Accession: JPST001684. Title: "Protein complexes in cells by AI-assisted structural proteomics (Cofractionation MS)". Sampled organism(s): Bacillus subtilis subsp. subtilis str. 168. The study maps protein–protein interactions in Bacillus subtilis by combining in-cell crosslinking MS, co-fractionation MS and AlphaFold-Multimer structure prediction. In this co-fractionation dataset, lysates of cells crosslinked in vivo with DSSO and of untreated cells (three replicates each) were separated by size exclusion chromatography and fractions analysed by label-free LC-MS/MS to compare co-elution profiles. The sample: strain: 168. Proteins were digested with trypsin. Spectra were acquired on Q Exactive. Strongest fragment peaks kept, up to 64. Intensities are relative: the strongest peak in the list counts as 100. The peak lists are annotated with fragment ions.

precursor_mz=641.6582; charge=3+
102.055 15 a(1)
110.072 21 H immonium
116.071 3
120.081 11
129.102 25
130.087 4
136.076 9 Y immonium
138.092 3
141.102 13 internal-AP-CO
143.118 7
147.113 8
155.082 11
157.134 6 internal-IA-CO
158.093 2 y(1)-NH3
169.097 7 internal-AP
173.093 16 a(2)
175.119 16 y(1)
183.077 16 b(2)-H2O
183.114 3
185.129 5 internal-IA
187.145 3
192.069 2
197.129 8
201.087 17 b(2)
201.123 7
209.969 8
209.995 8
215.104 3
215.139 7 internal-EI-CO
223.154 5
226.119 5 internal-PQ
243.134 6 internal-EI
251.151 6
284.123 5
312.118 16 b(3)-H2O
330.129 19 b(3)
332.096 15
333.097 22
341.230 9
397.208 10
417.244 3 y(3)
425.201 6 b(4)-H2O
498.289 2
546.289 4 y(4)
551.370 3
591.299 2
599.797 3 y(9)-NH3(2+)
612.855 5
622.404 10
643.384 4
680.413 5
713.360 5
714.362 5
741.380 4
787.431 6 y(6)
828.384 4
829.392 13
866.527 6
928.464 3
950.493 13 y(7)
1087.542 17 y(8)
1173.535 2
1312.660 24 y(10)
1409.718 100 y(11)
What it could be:
#1 EAEIAPPQHYQIEIER - 99%
PTMs: none
Bond coverage: 10 of 15
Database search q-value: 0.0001
Taxon: Bacillus subtilis
Neutral mass: 1921.953 Da
Order taken from the database: E1-A2, I4-A5, P7-Q8, Q11-I12, I14-E15